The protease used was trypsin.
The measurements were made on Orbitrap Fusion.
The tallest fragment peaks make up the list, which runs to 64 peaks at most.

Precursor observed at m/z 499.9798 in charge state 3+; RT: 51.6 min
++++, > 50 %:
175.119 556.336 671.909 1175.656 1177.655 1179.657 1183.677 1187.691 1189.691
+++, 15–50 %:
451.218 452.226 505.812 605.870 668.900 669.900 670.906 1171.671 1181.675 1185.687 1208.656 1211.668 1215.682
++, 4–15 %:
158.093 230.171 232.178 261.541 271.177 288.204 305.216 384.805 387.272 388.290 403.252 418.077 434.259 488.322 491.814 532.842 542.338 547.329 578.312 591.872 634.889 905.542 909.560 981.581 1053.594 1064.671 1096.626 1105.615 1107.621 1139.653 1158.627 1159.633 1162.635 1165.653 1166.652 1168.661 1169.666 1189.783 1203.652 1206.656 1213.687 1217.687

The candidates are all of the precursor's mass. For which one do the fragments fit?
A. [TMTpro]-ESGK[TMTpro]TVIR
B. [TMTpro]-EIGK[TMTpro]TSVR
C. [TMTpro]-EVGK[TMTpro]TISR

[TMTpro]-ESGK[TMTpro]TVIR, option A.

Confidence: 99%
Fragment ions:
- 158.093: y_1-NH3
- 175.119: y_1
- 271.177: y_2-NH3
- 288.204: y_2
- 305.216: cleaved tag
- 387.272: y_3
- 434.259: b_1
- 488.322: y_4
- 505.812: b_4++
- 532.842: y_7++
- 547.329: b_5-H2O++
- 556.336: b_5++
- 578.312: b_3
- 605.870: b_6++
- 1064.671: y_7